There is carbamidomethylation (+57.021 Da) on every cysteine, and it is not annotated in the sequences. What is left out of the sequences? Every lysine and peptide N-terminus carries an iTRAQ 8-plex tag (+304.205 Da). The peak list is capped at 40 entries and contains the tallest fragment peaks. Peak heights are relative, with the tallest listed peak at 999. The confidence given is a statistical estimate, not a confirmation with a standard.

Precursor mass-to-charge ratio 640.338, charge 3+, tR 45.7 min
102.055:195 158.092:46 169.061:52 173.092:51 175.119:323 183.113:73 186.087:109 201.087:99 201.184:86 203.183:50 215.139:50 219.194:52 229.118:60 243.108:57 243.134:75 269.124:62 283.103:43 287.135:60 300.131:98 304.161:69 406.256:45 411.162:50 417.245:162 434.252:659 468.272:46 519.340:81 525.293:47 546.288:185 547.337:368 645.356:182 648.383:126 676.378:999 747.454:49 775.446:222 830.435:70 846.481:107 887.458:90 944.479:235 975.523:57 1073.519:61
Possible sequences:
- ELEVAEGGGQVELER: 99%
Formula: C74[13C]7H135N22[15N]O30
Monoisotopic mass: 1917.9950 Da
Bonds covered: 13 of 14
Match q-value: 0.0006
Protein: Hsp90 co-chaperone Cdc37 (Cdc37, Q63692)
Position in protein: 70-84
Observed mass: 1917.992 Da
Order not fixed by the main ion series: G9-Q10
Annotation: 102.055 imm E | 158.092 y1-NH3 | 173.092 int. AE-CO | 175.119 y1 | 186.087 int. GQ | 201.087 int. AE | 215.139 int. LE-CO | 229.118 int. EV | 243.108 int. GGQ | 243.134 int. LE | 287.135 y2-NH3 | 300.131 int. GGGQ | 304.161 y2 | 406.256 a1 | 417.245 y3 | 434.252 b1 | 519.340 a2 | 546.288 y4 | 547.337 b2 | 645.356 y5 | 648.383 a3 | 676.378 b3 | 747.454 a4 | 775.446 b4 | 830.435 y7 | 846.481 b5 | 887.458 y8 | 944.479 y9 | 975.523 b6 | 1073.519 y10

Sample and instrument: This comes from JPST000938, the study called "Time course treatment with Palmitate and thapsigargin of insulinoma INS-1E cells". Organism of origin: Rattus rattus. The proteins were cleaved with trypsin. The spectra come from LTQ Orbitrap Velos, and fragmentation was by HCD.